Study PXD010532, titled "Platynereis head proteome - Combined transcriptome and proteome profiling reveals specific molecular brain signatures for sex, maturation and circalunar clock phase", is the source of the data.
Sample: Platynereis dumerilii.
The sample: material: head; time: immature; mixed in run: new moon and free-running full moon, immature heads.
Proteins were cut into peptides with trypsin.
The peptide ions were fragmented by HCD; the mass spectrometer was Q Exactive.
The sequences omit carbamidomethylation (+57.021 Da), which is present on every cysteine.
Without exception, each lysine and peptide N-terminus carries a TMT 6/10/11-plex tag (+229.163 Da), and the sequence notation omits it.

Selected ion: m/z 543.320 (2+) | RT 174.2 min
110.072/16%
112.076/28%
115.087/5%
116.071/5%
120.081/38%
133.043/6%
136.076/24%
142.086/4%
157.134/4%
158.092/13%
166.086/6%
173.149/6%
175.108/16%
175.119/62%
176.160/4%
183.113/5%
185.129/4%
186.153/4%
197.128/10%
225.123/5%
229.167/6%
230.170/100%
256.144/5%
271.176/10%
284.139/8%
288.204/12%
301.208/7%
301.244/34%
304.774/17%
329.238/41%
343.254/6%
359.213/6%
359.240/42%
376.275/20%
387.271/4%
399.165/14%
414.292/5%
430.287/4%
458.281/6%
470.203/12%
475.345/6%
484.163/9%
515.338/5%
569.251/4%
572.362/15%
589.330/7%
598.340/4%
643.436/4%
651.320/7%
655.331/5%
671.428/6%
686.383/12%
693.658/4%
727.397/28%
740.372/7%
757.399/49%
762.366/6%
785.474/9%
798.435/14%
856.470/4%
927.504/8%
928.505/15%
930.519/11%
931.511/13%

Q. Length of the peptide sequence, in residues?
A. A total of 7 residues.

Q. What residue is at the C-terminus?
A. R, arginine.

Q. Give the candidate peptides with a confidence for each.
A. {"VPWDALR": 0.85}

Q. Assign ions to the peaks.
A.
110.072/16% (n/a)
112.076/28% (n/a)
115.087/5% (n/a)
116.071/5% (n/a)
120.081/38% (n/a)
133.043/6% (n/a)
136.076/24% (n/a)
142.086/4% (n/a)
157.134/4% (n/a)
158.092/13% (y1-NH3+)
166.086/6% (n/a)
173.149/6% (n/a)
175.108/16% (n/a)
175.119/62% (y1+)
176.160/4% (n/a)
183.113/5% (n/a)
185.129/4% (n/a)
186.153/4% (n/a)
197.128/10% (n/a)
225.123/5% (n/a)
229.167/6% (n/a)
230.170/100% (intact tag)
256.144/5% (n/a)
271.176/10% (y2-NH3+)
284.139/8% (n/a)
288.204/12% (y2+)
301.208/7% (n/a)
301.244/34% (a1+)
304.774/17% (n/a)
329.238/41% (b1+)
343.254/6% (n/a)
359.213/6% (n/a)
359.240/42% (y3+)
376.275/20% (n/a)
387.271/4% (n/a)
399.165/14% (internal PWD)
414.292/5% (n/a)
430.287/4% (n/a)
458.281/6% (n/a)
470.203/12% (internal PWDA)
475.345/6% (n/a)
484.163/9% (n/a)
515.338/5% (n/a)
569.251/4% (n/a)
572.362/15% (n/a)
589.330/7% (n/a)
598.340/4% (n/a)
643.436/4% (n/a)
651.320/7% (n/a)
655.331/5% (n/a)
671.428/6% (n/a)
686.383/12% (n/a)
693.658/4% (n/a)
727.397/28% (b4+)
740.372/7% (y6-NH3+)
757.399/49% (y6+)
762.366/6% (n/a)
785.474/9% (n/a)
798.435/14% (b5+)
856.470/4% (n/a)
927.504/8% (n/a)
928.505/15% (n/a)
930.519/11% (n/a)
931.511/13% (n/a)

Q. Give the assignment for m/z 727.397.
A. That peak, m/z 727.397, is b4+: the first 4 residues (VPWD), charge 1+.